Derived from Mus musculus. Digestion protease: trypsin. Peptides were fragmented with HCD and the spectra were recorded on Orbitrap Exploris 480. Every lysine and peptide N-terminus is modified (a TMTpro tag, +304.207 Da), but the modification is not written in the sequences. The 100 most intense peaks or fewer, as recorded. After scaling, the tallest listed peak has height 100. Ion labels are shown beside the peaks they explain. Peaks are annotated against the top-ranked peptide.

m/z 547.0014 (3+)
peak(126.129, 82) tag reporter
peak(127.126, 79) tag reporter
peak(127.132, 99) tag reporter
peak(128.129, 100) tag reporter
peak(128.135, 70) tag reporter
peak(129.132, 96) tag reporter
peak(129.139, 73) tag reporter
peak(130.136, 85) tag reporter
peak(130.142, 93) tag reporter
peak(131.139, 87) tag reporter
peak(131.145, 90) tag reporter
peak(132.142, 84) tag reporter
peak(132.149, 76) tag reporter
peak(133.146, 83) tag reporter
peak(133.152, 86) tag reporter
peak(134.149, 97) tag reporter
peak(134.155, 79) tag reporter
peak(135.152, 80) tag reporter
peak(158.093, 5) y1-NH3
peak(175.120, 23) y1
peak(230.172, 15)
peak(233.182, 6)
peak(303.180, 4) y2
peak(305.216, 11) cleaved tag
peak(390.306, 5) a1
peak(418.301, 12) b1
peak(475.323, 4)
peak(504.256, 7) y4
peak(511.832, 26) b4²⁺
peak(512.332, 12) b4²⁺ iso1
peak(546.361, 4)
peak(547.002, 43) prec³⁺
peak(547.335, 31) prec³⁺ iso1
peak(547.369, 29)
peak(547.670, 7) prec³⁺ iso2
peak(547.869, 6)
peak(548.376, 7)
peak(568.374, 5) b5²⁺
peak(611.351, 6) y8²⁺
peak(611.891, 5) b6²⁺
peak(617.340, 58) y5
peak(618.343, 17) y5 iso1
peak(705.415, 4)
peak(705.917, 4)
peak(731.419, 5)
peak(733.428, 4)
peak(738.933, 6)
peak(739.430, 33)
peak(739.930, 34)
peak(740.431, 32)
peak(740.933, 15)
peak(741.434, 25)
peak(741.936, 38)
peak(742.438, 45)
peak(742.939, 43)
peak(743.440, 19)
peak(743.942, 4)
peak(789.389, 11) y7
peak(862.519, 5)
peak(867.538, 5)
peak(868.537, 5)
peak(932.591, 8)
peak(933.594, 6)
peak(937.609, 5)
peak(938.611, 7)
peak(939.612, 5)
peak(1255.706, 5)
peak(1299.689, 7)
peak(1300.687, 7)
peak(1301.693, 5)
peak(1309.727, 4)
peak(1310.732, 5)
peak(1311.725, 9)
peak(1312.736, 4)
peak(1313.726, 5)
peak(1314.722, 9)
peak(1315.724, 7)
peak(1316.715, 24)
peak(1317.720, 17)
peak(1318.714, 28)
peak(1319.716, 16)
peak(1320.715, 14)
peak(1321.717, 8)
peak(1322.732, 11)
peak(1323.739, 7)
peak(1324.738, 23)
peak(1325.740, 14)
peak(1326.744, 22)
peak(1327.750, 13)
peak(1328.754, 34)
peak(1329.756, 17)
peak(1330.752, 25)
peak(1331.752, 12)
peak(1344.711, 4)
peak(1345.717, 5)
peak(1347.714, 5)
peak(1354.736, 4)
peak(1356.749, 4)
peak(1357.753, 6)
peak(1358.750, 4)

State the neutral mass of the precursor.
The m/z less the proton mass (1.00728), all multiplied by 3, is 1637.982 Da.

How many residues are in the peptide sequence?
9 amino acid residues.

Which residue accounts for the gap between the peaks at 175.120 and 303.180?
Delta = 128.060; match: glutamine (Q) (residue mass 128.059).

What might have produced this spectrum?
IKGDISNQR
Estimated confidence: 99%
Lower-ranked matches: n/a